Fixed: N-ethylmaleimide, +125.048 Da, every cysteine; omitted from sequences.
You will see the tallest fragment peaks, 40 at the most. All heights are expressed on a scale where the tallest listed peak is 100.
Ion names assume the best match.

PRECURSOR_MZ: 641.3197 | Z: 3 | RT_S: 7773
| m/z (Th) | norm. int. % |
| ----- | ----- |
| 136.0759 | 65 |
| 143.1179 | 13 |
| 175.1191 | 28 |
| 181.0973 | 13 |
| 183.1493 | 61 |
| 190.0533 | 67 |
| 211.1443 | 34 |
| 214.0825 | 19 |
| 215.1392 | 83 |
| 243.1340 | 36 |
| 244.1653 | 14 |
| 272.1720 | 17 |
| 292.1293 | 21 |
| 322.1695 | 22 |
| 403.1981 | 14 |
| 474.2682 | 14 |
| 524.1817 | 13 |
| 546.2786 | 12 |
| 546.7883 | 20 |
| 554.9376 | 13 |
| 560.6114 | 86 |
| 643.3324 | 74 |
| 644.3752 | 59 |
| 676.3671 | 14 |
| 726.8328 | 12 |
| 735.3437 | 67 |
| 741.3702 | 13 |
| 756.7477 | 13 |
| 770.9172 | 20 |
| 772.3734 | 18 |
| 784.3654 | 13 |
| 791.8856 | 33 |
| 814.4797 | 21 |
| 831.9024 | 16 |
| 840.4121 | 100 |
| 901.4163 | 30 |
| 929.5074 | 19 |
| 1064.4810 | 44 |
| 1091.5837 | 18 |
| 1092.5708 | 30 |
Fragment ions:
ion	m/z
y1	175.1191
y4	546.2786
y5	643.3324
y5 2+	322.1695
y6	772.3734
y7	901.4163
y8	1064.4810
y11 2+	735.3437
y12 2+	791.8856
y13 2+	840.4121
y13 3+	560.6114
b2	243.1340
y11-NH3 2+	726.8328
y13-NH3 2+	831.9024
a2	215.1392
int. PL-CO	183.1493
int. PL	211.1443
Imm-Y	136.0759
ID: LEPLYNKYEEPNAWR
Probability: 99%
Modified residues: none
Chemical formula: C89H128N22O26
Protein match: ATP-dependent RNA helicase DHX8 (pea, A1Z9L3)
Residues whose order the peaks leave open: L1-E2, Y5-K7, N12-W14

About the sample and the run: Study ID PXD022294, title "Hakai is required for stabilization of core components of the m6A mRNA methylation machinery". Origin (species): Drosophila melanogaster. Experimental condition: strain: S2R+; material: cells; genotype: control knockdown (lacZ dsRNA). Proteolytic enzyme: trypsin. Instrument: Q Exactive Plus, HCD.